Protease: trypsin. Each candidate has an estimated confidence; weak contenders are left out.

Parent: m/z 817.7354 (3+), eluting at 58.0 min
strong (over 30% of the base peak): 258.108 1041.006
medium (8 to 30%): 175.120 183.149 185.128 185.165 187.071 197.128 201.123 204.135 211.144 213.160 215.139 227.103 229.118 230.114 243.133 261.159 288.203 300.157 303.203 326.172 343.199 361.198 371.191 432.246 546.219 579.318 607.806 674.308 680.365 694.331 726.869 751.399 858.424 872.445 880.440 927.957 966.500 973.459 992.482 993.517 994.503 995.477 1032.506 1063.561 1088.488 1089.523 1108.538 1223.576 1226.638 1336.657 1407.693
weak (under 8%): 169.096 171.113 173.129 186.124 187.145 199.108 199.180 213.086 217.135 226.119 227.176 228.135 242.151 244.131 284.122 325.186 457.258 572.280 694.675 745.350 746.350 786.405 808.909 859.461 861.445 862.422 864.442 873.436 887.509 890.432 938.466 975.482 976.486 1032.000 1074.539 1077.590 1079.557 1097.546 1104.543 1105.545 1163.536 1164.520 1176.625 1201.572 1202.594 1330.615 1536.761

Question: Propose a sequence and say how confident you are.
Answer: AGELPEGFDKALDDLEATFEVGK [very high, 99%]

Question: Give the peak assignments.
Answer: 204.135 = y2; 303.203 = y3; 432.246 = y4; 579.318 = y5; 680.365 = y6; 751.399 = y7; 880.440 = y8; 993.517 = y9; 1108.538 = y10; 1223.576 = y11; 1336.657 = y12; 1407.693 = y13; 927.957 = y17^2+; 992.482 = y18^2+; 1041.006 = y19^2+; 1097.546 = y20^2+; 258.108 = b3; 371.191 = b4; 186.124 = y2-H2O; 862.422 = y8-H2O; 976.486 = y9-NH3; 890.432 = y16-H2O^2+; 1032.000 = y19-H2O^2+; 1032.506 = y19-NH3^2+; 230.114 = a3; 343.199 = a4; 183.149 = int LP-CO; 185.128 = int AL; 187.071 = int GE; 199.108 = int PE-CO; 201.123 = int LD-CO; 211.144 = int LP; 215.139 = int EL-CO; 227.103 = int PE; 229.118 = int LD; 243.133 = int EL; 244.131 = int DK; 284.122 = int PEG; 300.157 = int GEL; 546.219 = int PEGFD

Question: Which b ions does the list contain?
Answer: b3 and b4.

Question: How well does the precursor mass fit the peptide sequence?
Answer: The mass error is -0.4 ppm, as the calculated m/z is 817.7357.

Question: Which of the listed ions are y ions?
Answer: y2, y3, y4, y5, y6, y7, y8, y9, y10, y11, y12, y13, y17, y18, y19 and y20.